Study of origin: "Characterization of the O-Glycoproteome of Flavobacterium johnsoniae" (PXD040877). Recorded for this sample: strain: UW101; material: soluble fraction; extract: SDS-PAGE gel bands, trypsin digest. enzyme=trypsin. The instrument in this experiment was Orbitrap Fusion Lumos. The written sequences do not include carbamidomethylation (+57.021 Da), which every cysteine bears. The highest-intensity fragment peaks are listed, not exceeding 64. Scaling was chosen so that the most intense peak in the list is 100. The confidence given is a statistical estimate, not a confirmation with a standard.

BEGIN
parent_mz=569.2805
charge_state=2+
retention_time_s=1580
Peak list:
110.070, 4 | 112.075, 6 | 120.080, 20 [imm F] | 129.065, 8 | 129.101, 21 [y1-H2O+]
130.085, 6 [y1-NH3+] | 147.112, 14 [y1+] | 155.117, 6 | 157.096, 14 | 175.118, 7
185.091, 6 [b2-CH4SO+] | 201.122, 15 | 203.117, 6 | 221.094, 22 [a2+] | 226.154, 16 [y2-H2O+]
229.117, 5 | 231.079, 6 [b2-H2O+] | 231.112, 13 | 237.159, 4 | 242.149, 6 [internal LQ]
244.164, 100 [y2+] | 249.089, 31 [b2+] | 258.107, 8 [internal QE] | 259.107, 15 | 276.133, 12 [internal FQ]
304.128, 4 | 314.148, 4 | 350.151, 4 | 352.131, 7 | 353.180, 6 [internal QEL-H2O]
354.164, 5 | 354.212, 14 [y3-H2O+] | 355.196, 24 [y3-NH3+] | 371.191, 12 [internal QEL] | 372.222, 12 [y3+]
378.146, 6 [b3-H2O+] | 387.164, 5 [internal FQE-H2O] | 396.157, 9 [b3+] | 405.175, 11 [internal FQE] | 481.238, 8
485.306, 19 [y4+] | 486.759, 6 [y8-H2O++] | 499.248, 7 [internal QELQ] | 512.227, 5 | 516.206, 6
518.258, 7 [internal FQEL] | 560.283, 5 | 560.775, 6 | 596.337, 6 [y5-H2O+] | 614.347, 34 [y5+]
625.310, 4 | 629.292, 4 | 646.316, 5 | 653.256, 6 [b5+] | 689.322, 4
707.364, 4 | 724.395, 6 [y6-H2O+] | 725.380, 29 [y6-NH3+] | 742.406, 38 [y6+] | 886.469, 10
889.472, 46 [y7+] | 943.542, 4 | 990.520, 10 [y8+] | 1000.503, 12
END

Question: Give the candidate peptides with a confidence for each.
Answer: {"M(ox)TFQELQPK": "99%"}

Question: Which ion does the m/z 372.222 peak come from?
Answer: m/z 372.222 is labelled y3+, which refers to the last 3 residues (QPK), charge 1+.